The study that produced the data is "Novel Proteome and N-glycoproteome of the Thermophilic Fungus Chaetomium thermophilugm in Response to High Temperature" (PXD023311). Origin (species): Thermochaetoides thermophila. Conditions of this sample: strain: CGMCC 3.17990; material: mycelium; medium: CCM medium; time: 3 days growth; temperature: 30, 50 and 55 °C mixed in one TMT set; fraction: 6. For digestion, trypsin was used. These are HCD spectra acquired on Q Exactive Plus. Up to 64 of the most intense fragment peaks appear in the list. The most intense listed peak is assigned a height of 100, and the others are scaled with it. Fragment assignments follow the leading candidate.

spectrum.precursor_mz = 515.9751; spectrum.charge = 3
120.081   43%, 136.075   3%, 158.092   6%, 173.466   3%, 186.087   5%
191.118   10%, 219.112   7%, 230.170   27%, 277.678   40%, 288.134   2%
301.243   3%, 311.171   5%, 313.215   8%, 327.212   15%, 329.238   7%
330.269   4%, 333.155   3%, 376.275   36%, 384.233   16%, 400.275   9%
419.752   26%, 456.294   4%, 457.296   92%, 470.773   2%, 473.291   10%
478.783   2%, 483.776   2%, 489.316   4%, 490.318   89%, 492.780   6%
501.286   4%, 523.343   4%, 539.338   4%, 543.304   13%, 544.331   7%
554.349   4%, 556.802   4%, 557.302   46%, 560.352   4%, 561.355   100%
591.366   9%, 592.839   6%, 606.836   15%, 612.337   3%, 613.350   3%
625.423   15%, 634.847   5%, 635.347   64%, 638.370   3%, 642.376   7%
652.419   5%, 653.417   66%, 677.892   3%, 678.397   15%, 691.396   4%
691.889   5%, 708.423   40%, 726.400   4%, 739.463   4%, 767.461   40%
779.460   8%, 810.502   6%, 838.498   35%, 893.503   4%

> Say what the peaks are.
120.081 = imm(F); 158.092 = NA-CO internal; 186.087 = NA internal; 191.118 = AF-CO internal; 219.112 = AF internal; 230.170 = tag ion; 301.243 = a1; 311.171 = PVN internal; 329.238 = b1; 333.155 = NAF internal; 376.275 = y1; 400.275 = b2; 457.296 = b3; 473.291 = y2-NH3; 490.318 = y2; 544.331 = y3-NH3; 554.349 = b4; 561.355 = y3; 625.423 = a5; 653.417 = b5; 691.396 = y4-NH3; 708.423 = y4; 739.463 = a6; 767.461 = b6; 779.460 = y5; 810.502 = a7; 838.498 = b7; 893.503 = y6

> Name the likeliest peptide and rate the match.
[TMT6plex]-VAGPVNAFANK[TMT6plex] (near certain, 99%)

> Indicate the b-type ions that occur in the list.
b1, b2, b3, b4, b5, b6 and b7.

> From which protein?
Ysc84 actin-binding domain-containing protein (CTHT_0020290, G0S3A4, Chaetomium thermophilum), residues 118 to 128.

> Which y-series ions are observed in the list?
y1, y2, y3, y4, y5 and y6.

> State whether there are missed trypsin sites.
Zero missed sites.